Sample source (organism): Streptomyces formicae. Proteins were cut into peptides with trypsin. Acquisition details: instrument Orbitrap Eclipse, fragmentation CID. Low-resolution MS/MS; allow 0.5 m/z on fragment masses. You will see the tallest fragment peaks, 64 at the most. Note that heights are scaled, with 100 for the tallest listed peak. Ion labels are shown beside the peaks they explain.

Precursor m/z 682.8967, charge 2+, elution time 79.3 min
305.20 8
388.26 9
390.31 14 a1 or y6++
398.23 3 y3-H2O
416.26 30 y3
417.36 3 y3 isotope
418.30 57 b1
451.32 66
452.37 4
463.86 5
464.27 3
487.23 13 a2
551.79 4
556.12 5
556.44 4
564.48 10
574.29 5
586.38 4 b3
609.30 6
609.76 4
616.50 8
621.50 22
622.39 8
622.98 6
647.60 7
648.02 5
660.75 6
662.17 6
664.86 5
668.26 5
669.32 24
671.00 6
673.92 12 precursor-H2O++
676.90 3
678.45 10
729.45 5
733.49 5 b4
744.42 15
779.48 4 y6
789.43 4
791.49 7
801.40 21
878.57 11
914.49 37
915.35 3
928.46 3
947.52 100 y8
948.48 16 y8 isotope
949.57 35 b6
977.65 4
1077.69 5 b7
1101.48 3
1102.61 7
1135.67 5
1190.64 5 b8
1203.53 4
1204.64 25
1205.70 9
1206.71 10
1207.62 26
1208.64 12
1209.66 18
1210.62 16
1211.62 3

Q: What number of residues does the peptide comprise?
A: Number of residues: 9.

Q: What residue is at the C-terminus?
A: Arginine (R)

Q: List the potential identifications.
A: [TMTpro]-LPAFTDQLR, probable, 95%

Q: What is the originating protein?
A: Histone acetyltransferase HPA2-related acetyltransferase (KY5_4024, A0A291QBP0), residues 180 to 188.

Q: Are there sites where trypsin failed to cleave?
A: No missed cleavages.

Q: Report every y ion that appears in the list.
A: y3, y6 and y8.

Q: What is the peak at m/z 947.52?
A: The peak at m/z 947.52 is y8: the last 8 residues (PAFTDQLR), charge 1+.